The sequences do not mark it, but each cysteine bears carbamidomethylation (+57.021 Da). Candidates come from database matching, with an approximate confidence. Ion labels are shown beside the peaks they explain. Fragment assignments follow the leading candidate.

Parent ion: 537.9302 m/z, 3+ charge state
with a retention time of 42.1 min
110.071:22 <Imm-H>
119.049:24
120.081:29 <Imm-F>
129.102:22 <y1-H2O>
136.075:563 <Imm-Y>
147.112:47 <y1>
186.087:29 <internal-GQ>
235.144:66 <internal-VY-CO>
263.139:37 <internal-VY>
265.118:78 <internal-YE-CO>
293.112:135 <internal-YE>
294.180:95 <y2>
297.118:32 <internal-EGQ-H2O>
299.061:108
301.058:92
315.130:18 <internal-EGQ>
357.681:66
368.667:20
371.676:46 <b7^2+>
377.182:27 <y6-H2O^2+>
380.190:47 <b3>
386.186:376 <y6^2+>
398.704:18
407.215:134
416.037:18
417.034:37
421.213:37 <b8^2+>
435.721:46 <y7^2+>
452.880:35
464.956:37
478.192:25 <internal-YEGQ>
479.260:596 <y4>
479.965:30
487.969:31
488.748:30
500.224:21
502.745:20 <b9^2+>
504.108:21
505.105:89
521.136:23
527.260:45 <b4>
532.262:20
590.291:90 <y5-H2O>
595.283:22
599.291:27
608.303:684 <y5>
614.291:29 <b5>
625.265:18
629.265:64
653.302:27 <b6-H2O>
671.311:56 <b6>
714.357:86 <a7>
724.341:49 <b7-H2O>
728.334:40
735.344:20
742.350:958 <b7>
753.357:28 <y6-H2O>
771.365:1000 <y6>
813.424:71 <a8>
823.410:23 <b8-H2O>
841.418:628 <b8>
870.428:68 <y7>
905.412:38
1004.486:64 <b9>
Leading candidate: LEHFSGAVYEGQFK, probability 0.99
Modified residues: none
Share of listed intensity explained: 85%
Source protein: MORN repeat-containing protein 2 (MORN2, Q502X0)
Protein's organism: Homo sapiens
Measured neutral mass: 1610.769 Da
Order taken from the database: L1-H3, G11-Q12

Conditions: Sample organism: Homo sapiens. Cleavage enzyme: trypsin. These are HCD spectra.